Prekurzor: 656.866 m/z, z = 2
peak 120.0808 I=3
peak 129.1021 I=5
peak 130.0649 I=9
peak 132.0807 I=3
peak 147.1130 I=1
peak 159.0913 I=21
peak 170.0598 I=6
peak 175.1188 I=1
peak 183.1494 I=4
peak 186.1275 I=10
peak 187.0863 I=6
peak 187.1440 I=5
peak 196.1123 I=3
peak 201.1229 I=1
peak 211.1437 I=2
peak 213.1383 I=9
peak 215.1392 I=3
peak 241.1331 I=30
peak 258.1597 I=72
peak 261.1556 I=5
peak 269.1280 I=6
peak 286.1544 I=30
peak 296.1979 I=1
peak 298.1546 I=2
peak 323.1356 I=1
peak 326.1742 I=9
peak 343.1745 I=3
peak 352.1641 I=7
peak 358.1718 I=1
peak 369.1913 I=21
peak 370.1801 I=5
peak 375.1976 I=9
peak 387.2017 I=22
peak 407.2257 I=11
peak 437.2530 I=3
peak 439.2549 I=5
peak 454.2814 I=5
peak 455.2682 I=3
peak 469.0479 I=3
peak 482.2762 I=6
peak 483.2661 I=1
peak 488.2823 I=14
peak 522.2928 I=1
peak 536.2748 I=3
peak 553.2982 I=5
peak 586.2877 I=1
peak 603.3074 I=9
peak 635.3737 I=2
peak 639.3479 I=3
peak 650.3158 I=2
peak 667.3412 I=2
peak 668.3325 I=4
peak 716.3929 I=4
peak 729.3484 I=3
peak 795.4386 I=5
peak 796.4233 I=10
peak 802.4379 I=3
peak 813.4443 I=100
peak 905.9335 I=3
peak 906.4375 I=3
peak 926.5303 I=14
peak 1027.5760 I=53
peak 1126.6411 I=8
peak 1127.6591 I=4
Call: WVTLPIDLNNK, 99%
PTMs: none
Theoretical neutral mass: 1311.7187 Da
Share of listed intensity explained: 74%
Backbone bonds with an ion: 10 of 10
Measured neutral mass: 1311.717 Da
Peaks accounted for: {"129.1021": "y1-H2O", "147.1130": "y1", "159.0913": "imm. W", "183.1494": "LP-CO internal", "187.1440": "TL-CO internal", "201.1229": "VT internal", "211.1437": "LP internal", "215.1392": "TL internal", "258.1597": "a2", "261.1556": "y2", "286.1544": "b2", "358.1718": "y3-NH3", "369.1913": "b3-H2O", "375.1976": "y3", "387.2017": "b3", "407.2257": "y7++", "439.2549": "LPID internal", "482.2762": "b4-H2O", "488.2823": "y4", "553.2982": "PIDLN internal", "586.2877": "y5-NH3", "603.3074": "y5", "667.3412": "PIDLNN internal", "716.3929": "y6", "795.4386": "y7-H2O", "796.4233": "y7-NH3", "813.4443": "y7", "926.5303": "y8", "1027.5760": "y9", "1126.6411": "y10"}

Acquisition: This sample is of Homo sapiens origin. For these spectra the fragmentation method was HCD.